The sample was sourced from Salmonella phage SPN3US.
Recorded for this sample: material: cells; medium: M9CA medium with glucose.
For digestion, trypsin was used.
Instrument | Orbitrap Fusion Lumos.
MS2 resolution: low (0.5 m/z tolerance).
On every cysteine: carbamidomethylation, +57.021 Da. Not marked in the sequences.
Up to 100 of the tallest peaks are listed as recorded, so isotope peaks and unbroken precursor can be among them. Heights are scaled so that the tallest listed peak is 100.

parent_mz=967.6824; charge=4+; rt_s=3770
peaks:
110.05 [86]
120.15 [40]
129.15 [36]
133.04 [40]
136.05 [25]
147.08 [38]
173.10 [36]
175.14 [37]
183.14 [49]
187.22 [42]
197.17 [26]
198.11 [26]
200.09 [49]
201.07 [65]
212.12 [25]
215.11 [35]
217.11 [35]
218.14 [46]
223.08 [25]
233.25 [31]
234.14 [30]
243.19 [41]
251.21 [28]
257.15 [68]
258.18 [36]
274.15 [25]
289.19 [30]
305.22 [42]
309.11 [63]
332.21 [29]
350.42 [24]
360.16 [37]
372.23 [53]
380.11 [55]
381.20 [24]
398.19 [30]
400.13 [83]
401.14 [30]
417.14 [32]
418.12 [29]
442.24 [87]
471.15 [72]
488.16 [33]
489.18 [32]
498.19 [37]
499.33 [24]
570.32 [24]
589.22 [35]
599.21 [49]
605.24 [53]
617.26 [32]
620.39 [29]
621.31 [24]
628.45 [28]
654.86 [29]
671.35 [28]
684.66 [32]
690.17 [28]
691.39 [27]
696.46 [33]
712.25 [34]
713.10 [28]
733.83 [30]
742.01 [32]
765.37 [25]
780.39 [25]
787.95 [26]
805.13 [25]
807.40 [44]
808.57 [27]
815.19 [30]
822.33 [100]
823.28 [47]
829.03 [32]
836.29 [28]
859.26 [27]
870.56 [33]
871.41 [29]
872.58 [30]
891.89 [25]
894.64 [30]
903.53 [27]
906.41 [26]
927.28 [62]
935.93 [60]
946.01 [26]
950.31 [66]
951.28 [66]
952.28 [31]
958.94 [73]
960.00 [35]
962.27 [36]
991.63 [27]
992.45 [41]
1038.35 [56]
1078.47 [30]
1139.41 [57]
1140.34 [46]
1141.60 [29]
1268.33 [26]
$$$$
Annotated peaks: 147.08 [y1 +K] | 234.14 [y2 +S] | 305.22 [y3 +A] | 442.24 [y4 +H] | 605.24 [y5 +Y] | 765.37 [y6 +C] | 822.33 [y7 +G] | 951.28 [y8 +E] | 1038.35 [y9 +S] | 1139.41 [y10 +T] | 570.32 [y10²⁺] | 1268.33 [y11 +E] | 201.07 [b2 +EA] | 617.26 [b6] | 1078.47 [b10] | 471.15 [b5-H2O] | 599.21 [b6-H2O] | 712.25 [b7-H2O] | 173.10 [a2] | 110.05 [imm. H] | 120.15 [imm. F] | 136.05 [imm. Y] | 823.28 [y7+i] | 952.28 [y8+i] | 1140.34 [y10+i]
Rank 1: EAGCAQLFNSPVSHIHHDDNGVTIETSEGCYHASK 99%
Molecular formula: C162H243N49O58S2; Monoisotopic mass: 3866.7013 Da